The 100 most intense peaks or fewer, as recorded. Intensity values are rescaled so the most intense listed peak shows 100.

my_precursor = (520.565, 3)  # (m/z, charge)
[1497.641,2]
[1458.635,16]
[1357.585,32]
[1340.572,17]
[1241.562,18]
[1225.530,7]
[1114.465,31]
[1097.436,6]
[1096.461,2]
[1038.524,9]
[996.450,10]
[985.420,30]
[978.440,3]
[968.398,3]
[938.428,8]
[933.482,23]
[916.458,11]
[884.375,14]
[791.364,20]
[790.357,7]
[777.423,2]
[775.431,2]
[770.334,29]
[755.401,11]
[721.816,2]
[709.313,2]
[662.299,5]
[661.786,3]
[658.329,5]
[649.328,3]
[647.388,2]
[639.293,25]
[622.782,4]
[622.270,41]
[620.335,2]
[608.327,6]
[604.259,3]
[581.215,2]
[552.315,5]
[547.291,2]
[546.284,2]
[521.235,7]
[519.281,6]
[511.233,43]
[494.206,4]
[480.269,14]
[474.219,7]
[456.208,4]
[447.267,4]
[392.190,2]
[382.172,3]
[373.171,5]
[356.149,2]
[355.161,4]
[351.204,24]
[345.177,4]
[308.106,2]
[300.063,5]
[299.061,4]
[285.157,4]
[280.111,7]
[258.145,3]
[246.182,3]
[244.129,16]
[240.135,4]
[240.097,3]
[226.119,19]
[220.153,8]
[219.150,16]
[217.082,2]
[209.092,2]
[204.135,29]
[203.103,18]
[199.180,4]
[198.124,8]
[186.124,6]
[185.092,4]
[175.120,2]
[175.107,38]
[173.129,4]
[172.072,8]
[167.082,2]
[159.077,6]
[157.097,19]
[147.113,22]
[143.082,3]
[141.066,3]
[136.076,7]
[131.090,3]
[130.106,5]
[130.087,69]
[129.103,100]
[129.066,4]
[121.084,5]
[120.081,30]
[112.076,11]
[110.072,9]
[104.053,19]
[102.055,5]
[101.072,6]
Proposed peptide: TTN[Deamidated]KETNMQC[Carbamidomethyl]FGK (0.98)
Mods: deamidation on N3 and carbamidomethylation on C10
Elemental formula: C63H102N18O24S2
Calculated mass: 1558.6756 Da
Bond coverage: 11 of 12
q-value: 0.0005
Organism: Trypanosoma brucei
Residues whose order the peaks leave open: N3-K4
Annotation: 129.103 is y1-H2O, 130.087 is y1-NH3, 511.233 is y4, 622.270 is y5-NH3, 175.107 is a2, 1357.585 is y11, 1114.465 is y9, 985.420 is y8, 120.081 is Imm-F, 204.135 is y2, 770.334 is y6, 639.293 is y5, 351.204 is y3, 147.113 is y1, 104.053 is Imm-M, 203.103 is b2, 1340.572 is y11-NH3, 1458.635 is y12, 244.129 is int N[Deamidated]K, 884.375 is y7, 1225.530 is y10-NH3, 280.111 is int C[Carbamidomethyl]F-CO, 474.219 is int TN[Deamidated]KE, 790.357 is b7, 1097.436 is y9-NH3, 101.072 is Imm-Q, 186.124 is y2-H2O, 121.084 is Imm-F+i, 130.106 is y1-H2O+i, 102.055 is Imm-E, 373.171 is int N[Deamidated]KE, 240.135 is int KE-H2O, 185.092 is b2-H2O, 494.206 is y4-NH3, 345.177 is int TN[Deamidated]K, 355.161 is int N[Deamidated]KE-H2O, 131.090 is y1-NH3+i, 258.145 is int KE, 968.398 is y8-NH3, 217.082 is int TN[Deamidated], 308.106 is int C[Carbamidomethyl]F, 1096.461 is y9-H2O

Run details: The analysed material came from Trypanosoma brucei. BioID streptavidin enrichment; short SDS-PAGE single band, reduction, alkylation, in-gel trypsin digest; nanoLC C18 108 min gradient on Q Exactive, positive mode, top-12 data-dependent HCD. Recorded for this sample: material: cells; time: bloodstream form. Protease used: trypsin. Tandem mass spectra were obtained on Q Exactive. The software merged each recognised isotope cluster into one peak at charge 1.